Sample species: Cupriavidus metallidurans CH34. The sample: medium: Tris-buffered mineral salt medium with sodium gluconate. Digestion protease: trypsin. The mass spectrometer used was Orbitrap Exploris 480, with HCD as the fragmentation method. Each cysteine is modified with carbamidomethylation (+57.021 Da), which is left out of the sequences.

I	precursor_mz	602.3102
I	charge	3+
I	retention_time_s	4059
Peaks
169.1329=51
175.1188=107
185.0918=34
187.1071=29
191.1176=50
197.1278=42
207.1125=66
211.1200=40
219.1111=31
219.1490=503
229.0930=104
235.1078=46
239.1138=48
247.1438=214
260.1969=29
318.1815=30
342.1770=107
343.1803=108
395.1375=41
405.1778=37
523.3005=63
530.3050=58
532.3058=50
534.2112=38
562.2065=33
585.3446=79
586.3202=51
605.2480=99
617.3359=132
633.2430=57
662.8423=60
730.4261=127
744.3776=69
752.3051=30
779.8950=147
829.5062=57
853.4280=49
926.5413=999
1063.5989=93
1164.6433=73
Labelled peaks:
169.1329 → internal PV-28
175.1188 → y1
191.1176 → internal FA-28
197.1278 → internal PV
207.1125 → internal AY-28
211.1200 → internal TH-28
219.1111 → internal FA
219.1490 → a2
235.1078 → internal AY
239.1138 → internal TH
247.1438 → b2
318.1815 → b3
395.1375 → internal AYC
523.3005 → y11-18^2
530.3050 → y6
532.3058 → y11^2
562.2065 → internal YCTH
617.3359 → y7
662.8423 → y13^2
730.4261 → y8
744.3776 → y14^2
779.8950 → y15^2
853.4280 → y16^2
926.5413 → y10
1063.5989 → y11
1164.6433 → y12
Rank 1: VFAYCTHPVLSGGAVAR
Confidence in the match: confident
Next best: none found
Modifications: only the fixed ones
Observed mass: 1803.909 Da